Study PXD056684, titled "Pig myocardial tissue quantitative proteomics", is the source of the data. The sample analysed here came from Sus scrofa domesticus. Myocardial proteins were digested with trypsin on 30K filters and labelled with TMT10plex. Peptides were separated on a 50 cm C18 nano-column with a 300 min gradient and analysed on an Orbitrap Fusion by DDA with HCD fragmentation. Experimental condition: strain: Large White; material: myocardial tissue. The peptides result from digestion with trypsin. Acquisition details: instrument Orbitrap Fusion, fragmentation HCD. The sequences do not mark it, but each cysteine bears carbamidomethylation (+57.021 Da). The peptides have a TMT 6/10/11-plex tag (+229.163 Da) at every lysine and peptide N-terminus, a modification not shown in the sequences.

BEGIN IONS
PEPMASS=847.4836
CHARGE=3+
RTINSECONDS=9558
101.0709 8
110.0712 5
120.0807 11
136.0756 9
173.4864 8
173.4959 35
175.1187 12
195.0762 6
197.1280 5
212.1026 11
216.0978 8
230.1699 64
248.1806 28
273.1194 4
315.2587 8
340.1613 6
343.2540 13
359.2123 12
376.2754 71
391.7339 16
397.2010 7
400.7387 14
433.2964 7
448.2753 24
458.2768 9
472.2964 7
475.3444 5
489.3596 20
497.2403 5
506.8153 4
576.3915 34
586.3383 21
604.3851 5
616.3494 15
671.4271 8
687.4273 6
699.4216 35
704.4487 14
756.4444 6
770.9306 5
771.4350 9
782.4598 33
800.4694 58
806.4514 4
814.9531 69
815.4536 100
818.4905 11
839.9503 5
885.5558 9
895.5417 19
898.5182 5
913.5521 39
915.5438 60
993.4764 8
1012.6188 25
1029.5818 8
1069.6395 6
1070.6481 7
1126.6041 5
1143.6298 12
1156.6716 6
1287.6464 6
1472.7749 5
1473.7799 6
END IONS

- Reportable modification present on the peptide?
  Nope.

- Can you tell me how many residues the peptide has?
  20 residues long.

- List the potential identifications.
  {"ELGGITIVGSQINNPNQSIK": "high"}

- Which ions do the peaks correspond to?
  imm. Q (101.0709); internal-NP (212.1026); internal-SQ (216.0978); tag ion (230.1699); internal-GSQ (273.1194); internal-PNQ (340.1613); b1+ (359.2123); y1+ (376.2754); y6++ (458.2768); b2+ (472.2964); y2+ (489.3596); y3+ (576.3915); b4+ (586.3383); a5+ (671.4271); y4-NH3+ (687.4273); b5+ (699.4216); y4+ (704.4487); b6-H2O+ (782.4598); b6+ (800.4694); y5+ (818.4905); a7+ (885.5558); b7-H2O+ (895.5417); y6-NH3+ (898.5182); b7+ (913.5521); y6+ (915.5438); b8+ (1012.6188); y7+ (1029.5818); b9+ (1069.6395); b9+ 13C (1070.6481); y8-NH3+ (1126.6041); y8+ (1143.6298); b10+ (1156.6716)

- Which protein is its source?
  Armadillo repeat containing 10 (ARMC10, A0A4X1VD05), residues 101 to 120; it is shared, with other genes numbering 7.

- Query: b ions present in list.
  b1, b2, b4, b5, b6, b7, b8, b9 and b10.

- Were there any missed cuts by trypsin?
  None.

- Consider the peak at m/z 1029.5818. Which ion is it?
  The identity of the m/z 1029.5818 peak is y7+: the last 7 residues (NPNQSIK), charge 1+.